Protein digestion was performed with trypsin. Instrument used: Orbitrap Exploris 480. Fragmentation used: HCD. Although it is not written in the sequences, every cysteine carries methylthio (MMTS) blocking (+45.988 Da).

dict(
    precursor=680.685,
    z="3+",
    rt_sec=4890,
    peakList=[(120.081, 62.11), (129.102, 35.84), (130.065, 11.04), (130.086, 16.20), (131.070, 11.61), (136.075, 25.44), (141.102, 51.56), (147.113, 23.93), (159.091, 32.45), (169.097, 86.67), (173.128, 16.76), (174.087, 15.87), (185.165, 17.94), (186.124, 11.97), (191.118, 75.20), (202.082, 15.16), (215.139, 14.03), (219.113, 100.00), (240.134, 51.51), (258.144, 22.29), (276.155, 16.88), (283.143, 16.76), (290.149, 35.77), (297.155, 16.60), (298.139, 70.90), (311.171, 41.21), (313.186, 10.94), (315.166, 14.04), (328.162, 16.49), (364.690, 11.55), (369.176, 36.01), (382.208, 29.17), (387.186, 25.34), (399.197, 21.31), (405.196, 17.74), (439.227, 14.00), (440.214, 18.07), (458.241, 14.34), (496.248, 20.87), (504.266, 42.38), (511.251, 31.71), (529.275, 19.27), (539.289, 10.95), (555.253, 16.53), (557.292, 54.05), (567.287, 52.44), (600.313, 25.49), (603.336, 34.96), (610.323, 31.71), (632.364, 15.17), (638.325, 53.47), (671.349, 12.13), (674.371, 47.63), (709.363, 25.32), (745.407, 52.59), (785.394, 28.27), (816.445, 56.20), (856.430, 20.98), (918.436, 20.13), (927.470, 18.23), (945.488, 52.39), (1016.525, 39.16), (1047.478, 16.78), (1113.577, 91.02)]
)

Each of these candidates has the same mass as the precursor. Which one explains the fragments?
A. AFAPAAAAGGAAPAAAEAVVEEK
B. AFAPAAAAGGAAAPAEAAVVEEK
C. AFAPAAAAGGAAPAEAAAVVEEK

Answer: C
Matched fragment ions of the b and y series: 19 for A, 19 for B and 21 for C.

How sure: 99%
Annotation: 219.113 [b_2] | 1113.577 [y_11] | 169.097 [internal-AP] | 191.118 [a_2] | 298.139 [internal-PAE] | 120.081 [immonium F] | 816.445 [y_8] | 557.292 [y_11++] | 745.407 [y_7] | 945.488 [y_9] | 141.102 [internal-AP-CO] | 240.134 [internal-APA] | 674.371 [y_6] | 504.266 [y_4] | 311.171 [internal-APAA] | 1016.525 [y_10] | 369.176 [internal-APAE] | 129.102 [y_1-H2O] | 290.149 [b_3] | 603.336 [y_5] | 511.251 [internal-PAEAAA] | 382.208 [internal-PAAAA] | 785.394 [b_10] | 600.313 [b_7] | 387.186 [y_3-H2O] | 147.113 [y_1] | 258.144 [y_2-H2O] | 856.430 [b_11] | 529.275 [b_6] | 927.470 [b_12] | 440.214 [internal-PAEAA] | 405.196 [y_3] | 276.155 [y_2] | 297.155 [internal-GAAP] | 130.086 [y_1-NH3] | 458.241 [b_5] | 439.227 [internal-PAAAAG] | 671.349 [b_8] | 364.690 [y_7-NH3++] | 313.186 [internal-AAAV]